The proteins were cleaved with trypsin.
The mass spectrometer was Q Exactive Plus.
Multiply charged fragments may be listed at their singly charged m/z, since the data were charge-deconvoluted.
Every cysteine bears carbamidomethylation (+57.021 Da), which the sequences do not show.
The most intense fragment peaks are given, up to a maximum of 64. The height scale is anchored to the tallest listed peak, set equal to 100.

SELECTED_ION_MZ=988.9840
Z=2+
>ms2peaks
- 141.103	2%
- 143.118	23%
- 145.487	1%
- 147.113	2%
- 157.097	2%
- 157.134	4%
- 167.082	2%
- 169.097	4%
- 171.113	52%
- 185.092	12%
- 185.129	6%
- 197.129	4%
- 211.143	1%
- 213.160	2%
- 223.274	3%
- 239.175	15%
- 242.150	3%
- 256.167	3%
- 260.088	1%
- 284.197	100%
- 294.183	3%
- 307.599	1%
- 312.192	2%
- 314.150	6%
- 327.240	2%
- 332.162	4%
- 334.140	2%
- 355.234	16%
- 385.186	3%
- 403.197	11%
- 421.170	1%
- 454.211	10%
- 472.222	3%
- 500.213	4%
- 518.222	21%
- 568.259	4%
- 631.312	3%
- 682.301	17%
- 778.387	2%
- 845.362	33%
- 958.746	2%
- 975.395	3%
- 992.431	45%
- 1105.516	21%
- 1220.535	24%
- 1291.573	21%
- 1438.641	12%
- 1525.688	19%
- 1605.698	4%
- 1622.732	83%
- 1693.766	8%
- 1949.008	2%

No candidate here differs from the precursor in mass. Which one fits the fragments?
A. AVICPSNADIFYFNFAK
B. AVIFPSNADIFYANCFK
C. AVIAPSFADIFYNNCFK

The answer is AVIAPSFADIFYNNCFK, option C. The b and y ions that match come to 4 for A, 7 for B and 17 for C.

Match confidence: very strong, 99%
Fragment matches: 147.113 (y1); 294.183 (y2); 454.211 (y3); 568.259 (y4); 682.301 (y5); 845.362 (y6); 992.431 (y7); 1105.516 (y8); 1220.535 (y9); 1291.573 (y10); 1438.641 (y11); 1525.688 (y12); 1622.732 (y13); 1693.766 (y14); 171.113 (b2); 284.197 (b3); 355.234 (b4); 975.395 (y7-NH3); 1605.698 (y13-NH3); 143.118 (a2); 327.240 (a4); 141.103 (int. AP-CO); 157.097 (int. PS-CO); 157.134 (int. IA-CO); 167.082 (int. PS-H2O); 169.097 (int. AP); 185.092 (int. PS); 185.129 (int. IA); 213.160 (int. VI); 314.150 (int. PSF-H2O); 332.162 (int. PSF); 334.140 (int. FAD); 403.197 (int. APSF); 421.170 (int. SFAD); 518.222 (int. PSFAD); 631.312 (int. PSFADI)